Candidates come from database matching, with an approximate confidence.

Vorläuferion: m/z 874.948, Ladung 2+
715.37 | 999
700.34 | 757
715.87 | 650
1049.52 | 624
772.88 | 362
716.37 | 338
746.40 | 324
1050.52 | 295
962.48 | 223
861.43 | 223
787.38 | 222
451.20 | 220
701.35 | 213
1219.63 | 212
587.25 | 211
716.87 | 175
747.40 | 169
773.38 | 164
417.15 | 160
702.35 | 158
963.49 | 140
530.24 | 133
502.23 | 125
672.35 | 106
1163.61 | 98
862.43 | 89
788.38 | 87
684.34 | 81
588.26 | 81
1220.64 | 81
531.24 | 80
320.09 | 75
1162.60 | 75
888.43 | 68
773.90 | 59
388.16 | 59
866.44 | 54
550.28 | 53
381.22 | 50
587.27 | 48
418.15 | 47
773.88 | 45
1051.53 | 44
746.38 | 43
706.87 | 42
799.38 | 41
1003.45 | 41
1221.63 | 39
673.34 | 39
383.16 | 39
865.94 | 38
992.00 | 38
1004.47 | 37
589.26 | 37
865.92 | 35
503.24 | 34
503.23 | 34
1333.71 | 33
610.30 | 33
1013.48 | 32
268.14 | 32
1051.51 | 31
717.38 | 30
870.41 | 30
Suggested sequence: GFDPLGLSTDPVVFER (confidence 0.99)
Molecular formula: C80H121N19O25
Theoretical neutral mass: 1747.8781 Da
Intensity explained: 70%
Cleavages seen: 11 of 15
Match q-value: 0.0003
Source protein: Chloroplast light-harvesting complex I protein Lhca2 (A4QPI4)
Residues: 179-194
Order not shown by the fragments: G1-F2, P11-V12, F14-R16
What each peak is: y13++ 715.37, b7 700.34, y9 1049.52, y14++ 772.88, y6 746.40, y9 isotope 1050.52, y8 962.48, y7 861.43, b8 787.38, y3 451.20, b7 isotope 701.35, y11 1219.63, b6 587.25, y6 isotope 747.40, b4 417.15, y8 isotope 963.49, b5 530.24, a5 502.23, a7 672.35, y7 isotope 862.43, b8 isotope 788.38, y11 isotope 1220.64, b3 320.09, y10 1162.60, b9 888.43, y4 550.28, b4 isotope 418.15, b10 1003.45, prec-H2O++ 865.94, y11++ 610.30, b9-H2O 870.41

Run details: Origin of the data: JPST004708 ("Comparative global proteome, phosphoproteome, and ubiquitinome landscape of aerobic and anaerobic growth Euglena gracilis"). The sample comes from Euglena gracilis. Sample details: strain: NIES-48; material: cells; treatment: anaerobic (sealed, dark, no shaking, 2 days); medium: nitrogen-free modified Cramer-Myers medium pH 3.5; extract: K-epsilon-GG ubiquitin remnant peptide enrichment; method: timsTOF HT, 60 min gradient, DDA. Proteins were digested with trypsin. Expect fragment mass errors of up to 0.5 m/z.